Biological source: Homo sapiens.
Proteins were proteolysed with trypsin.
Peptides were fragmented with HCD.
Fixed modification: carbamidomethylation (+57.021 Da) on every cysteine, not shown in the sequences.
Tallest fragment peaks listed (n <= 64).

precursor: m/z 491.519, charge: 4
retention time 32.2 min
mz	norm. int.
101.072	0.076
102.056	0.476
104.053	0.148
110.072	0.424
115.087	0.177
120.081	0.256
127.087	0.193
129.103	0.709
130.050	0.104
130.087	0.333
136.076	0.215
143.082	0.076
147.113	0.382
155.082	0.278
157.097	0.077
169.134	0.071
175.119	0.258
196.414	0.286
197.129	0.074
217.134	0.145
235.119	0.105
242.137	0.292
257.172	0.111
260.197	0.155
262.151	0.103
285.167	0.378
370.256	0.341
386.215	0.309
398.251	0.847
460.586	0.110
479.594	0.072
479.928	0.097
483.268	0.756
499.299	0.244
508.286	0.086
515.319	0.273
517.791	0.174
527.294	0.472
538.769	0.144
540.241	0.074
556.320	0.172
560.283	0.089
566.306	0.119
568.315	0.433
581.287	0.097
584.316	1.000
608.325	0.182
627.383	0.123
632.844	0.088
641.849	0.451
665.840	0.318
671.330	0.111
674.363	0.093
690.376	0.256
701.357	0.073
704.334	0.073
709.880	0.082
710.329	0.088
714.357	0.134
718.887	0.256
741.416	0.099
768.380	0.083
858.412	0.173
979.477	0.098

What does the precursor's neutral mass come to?
Using (m/z − 1.00728) × 4, the mass is 1962.047 Da.

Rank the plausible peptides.
RGALEGPFTHRPEPGTLK, probability 99%

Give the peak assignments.
102.056 imm(E); 110.072 imm(H); 120.081 imm(F); 127.087 int GP-CO; 129.103 y1-H2O; 130.087 y1-NH3; 147.113 y1; 155.082 int GP; 257.172 a3; 260.197 y2; 285.167 b3; 370.256 a4; 398.251 b4; 460.586 y12+++; 479.594 y13+++; 479.928 y13+++ isotope; 499.299 a5; 515.319 y5; 517.791 y9++; 527.294 b5; 556.320 a6; 566.306 b6-H2O; 568.315 y10++; 584.316 b6; 632.844 y11-H2O++; 641.849 y11++; 690.376 y12++; 709.880 y13-H2O++; 718.887 y13++; 741.416 y7

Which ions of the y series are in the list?
y1, y2, y5, y7, y9, y10, y11, y12 and y13.

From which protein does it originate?
Centrosomal protein of 112 kDa (CEP112, Q8N8E3), residues 76 to 93.